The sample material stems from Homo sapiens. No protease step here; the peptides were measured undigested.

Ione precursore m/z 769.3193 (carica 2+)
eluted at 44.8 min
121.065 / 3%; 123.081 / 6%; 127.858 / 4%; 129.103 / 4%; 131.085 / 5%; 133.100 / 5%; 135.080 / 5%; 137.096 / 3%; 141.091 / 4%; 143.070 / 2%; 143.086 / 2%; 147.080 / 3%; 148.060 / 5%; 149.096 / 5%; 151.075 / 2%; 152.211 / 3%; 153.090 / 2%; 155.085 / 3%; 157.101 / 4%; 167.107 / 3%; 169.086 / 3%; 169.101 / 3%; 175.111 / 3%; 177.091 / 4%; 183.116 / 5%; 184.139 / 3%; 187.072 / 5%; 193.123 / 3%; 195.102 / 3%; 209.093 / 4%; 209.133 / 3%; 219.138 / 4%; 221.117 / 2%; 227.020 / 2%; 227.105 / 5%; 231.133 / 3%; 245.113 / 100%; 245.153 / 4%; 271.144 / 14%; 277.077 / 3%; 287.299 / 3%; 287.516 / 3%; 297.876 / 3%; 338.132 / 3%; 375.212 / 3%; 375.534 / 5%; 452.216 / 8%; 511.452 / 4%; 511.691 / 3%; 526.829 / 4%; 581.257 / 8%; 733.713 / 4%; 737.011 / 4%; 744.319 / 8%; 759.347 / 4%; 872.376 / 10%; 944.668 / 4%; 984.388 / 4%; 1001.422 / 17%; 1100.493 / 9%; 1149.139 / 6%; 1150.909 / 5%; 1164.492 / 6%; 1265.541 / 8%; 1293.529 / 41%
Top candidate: PPQEEYQEYEPE
Probability: 99%
Modified residues: none
Precursor error: -1.0 ppm
Intensity explained: 52%
Backbone bonds with an ion: 8 of 11
Protein: Beta-synuclein (SNCB, Q16143)
Residues: 122-133
Organism: Homo sapiens
Observed mass: 1536.624 Da
Order not fixed by the main ion series: P1-E4
Fragment ions: 148.06 [y1]; 227.11 [y2-H2O]; 245.11 [y2]; 452.22 [b4]; 581.26 [b5]; 744.32 [b6]; 872.38 [b7]; 984.39 [b8-NH3]; 1001.42 [b8]; 1164.49 [b9]; 1265.54 [a10]; 1293.53 [b10]